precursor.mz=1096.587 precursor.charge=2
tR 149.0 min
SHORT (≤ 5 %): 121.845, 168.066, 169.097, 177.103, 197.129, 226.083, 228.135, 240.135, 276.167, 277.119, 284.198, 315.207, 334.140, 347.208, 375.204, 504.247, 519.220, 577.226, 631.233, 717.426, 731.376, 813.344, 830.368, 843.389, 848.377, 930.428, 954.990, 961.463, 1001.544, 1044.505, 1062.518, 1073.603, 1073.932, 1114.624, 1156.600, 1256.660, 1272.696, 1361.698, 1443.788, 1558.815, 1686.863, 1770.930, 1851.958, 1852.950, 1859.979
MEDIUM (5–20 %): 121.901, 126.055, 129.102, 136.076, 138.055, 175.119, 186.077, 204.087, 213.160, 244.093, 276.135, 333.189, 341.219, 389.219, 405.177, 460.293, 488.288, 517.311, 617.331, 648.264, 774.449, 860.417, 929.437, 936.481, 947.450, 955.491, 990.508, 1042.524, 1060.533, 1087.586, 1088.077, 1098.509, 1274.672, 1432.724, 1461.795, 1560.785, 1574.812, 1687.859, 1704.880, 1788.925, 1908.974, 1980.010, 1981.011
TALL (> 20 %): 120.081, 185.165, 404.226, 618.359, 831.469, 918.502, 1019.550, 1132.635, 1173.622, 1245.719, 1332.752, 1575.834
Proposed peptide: IVAGFENESLLTSGGVTIAGTR (almost certain)
Elemental formula: C95H158N26O33
Monoisotopic mass: 2191.1485 Da
Intensity explained: 83%
Backbone bonds with an ion: 20 of 21
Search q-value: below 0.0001
Neutral mass: 2191.159 Da
Order taken from the database: I1-V2
Identified fragments:
1019.550  y11
1132.635  y12
918.502  y10
1332.752  y14
404.226  y4
831.469  y9
1575.834  y16
1245.719  y13
618.359  y6
1173.622  b11
185.165  a2
120.081  imm. F
213.160  b2
333.189  y3
1704.880  y17
1461.795  y15
1088.077  precursor-NH3++
175.119  y1
860.417  b8
774.449  y8
1060.533  b10
990.508  y20++
517.311  y5
1087.586  precursor-H2O++
1981.011  y20 isotope
617.331  b6
276.135  int(AGF)
947.450  b9
1042.524  b10-H2O
1274.672  b12
244.093  int(EN)
1687.859  y17-NH3
405.177  int(AGFE)
1574.812  b16
1980.010  y20
341.219  b4
460.293  a5
488.288  b5
929.437  b9-H2O
1908.974  y19
955.491  y19++ isotope
1852.950  y18 isotope
1558.815  y16-NH3
930.428  b9-NH3
375.204  int(VAGF)
717.426  y7
1686.863  y17-H2O
284.198  b3
277.119  int(FE)
843.389  b8-NH3
1361.698  b13
731.376  b7
1256.660  b12-H2O
954.990  y19++
1851.958  y18
1156.600  b11-NH3
1770.930  b18-H2O
334.140  int(GFE)
276.167  y2
228.135  int(VAG)
1443.788  y15-H2O
1001.544  y11-H2O
1859.979  b19
1114.624  y12-H2O
226.083  int(EN-H2O)

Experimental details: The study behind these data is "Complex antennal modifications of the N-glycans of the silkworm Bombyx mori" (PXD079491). Origin (species): Bombyx mori. Silkworm proteins, HILIC-enriched and trypsin-digested in solution (or gel bands in-gel digested), run on an Ultimate 3000 nano-HPLC with PepMap precolumn and a Q Exactive HF by LC-MS/MS. Peptides were generated by digestion with trypsin. Peptides were fragmented with HCD and the spectra were recorded on Q Exactive HF.